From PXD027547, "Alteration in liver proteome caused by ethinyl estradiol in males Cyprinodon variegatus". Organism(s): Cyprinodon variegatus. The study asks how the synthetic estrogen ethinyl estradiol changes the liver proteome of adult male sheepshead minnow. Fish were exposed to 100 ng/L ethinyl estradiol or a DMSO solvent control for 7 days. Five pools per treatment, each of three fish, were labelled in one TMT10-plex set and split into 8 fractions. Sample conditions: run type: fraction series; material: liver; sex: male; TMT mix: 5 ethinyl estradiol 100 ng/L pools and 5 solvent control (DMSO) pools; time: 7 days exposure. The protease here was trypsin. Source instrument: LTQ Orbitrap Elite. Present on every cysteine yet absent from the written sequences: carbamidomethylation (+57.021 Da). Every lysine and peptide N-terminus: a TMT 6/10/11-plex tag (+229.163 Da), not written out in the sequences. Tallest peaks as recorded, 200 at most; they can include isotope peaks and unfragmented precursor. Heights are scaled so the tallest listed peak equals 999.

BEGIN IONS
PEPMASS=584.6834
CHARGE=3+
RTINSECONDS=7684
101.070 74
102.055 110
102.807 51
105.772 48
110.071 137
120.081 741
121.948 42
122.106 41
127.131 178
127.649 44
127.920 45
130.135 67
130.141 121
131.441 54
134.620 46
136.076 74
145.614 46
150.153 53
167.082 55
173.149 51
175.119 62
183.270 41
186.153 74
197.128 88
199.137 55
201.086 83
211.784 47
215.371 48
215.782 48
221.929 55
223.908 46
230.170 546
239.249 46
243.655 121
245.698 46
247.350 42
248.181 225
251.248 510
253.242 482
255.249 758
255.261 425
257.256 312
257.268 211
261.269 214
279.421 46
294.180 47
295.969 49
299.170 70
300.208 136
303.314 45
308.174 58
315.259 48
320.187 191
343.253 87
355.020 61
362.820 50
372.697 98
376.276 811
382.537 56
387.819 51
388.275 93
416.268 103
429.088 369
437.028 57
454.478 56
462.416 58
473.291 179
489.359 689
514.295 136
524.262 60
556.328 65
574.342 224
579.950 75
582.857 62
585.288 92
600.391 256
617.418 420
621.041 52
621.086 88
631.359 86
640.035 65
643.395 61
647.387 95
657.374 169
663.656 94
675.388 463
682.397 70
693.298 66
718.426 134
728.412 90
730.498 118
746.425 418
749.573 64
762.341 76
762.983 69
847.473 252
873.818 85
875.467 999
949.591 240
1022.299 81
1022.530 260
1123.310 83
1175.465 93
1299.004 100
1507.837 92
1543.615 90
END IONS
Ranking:
  SVGTTAEFIQLK: 0.99
Chemical formula: C74[13C]8H136N16[15N]2O23
Monoisotopic mass: 1751.0235 Da
Precursor mass error: +2.8 ppm
Bonds covered: 11 of 11
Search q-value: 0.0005
From protein: B30.2/SPRY domain-containing protein (A0A3Q2EF29)
Residues: 281-292
Observed mass: 1751.028 Da
Assignments: 101.07 [imm(Q)] | 102.06 [imm(E)] | 120.08 [imm(F)] | 127.13 [reporter ion] | 130.14 [reporter ion] | 130.14 [reporter ion] | 201.09 [internal AE] | 230.17 [whole tag] | 376.28 [y1] | 388.28 [a2] | 416.27 [b2] | 473.29 [b3] | 489.36 [y2] | 556.33 [b4-H2O] | 574.34 [b4] | 600.39 [y3-NH3] | 617.42 [y3] | 657.37 [b5-H2O] | 675.39 [b5] | 718.43 [y11++] | 728.41 [b6-H2O] | 730.50 [y4] | 746.43 [b6] | 847.47 [a7] | 875.47 [b7] | 1022.53 [b8]